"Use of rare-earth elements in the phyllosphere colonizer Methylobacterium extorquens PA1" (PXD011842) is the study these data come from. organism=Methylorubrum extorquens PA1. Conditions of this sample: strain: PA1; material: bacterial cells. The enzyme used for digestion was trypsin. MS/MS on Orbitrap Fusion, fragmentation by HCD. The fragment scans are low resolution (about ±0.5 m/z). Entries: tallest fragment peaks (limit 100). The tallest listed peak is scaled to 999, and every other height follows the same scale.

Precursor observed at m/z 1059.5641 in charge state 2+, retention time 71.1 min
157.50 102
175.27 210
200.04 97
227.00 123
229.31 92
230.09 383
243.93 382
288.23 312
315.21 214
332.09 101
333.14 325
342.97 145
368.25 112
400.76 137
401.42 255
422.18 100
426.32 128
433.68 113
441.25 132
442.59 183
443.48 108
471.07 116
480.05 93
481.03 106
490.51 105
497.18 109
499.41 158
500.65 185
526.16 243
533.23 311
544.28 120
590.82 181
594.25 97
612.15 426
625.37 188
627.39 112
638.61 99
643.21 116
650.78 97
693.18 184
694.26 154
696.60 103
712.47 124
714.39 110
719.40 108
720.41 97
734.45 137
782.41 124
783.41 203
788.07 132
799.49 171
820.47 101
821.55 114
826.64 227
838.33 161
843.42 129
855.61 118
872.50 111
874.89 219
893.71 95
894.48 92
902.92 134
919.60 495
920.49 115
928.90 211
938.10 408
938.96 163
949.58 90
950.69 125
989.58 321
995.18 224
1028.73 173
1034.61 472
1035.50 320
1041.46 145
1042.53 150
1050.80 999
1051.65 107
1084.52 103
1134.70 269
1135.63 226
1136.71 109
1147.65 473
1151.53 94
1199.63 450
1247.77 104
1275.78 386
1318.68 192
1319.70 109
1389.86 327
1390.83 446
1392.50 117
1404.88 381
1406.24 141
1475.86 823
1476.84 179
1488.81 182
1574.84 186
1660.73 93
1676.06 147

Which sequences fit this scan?
NEAQTVAEKLDGQSFVLIR (prob. 99%)

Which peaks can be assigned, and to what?
prec-H2O++ 1050.80, y13 1475.86, y8 919.60, y10 1147.65, y9 1034.61, b11 1199.63, y17++ 938.10, y11 1275.78, y12 1404.88, y9 13C 1035.50, y2 288.23, y3 401.42, b5-H2O 526.16, b3 315.21, y1 175.27, b6-H2O 625.37, y14 1574.84, y13 13C 1476.84, y15 1676.06, y6 734.45, y14++ 788.07, b8 843.42, b2-NH3 227.00, b5 544.28, b6 643.21, y8 13C 920.49, b7 714.39, b10 1084.52, y11++ 638.61

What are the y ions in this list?
y1, y2, y3, y6, y8, y9, y10, y11, y12, y13, y14, y15 and y17.

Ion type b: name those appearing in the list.
b3, b5, b6, b7, b8, b10 and b11.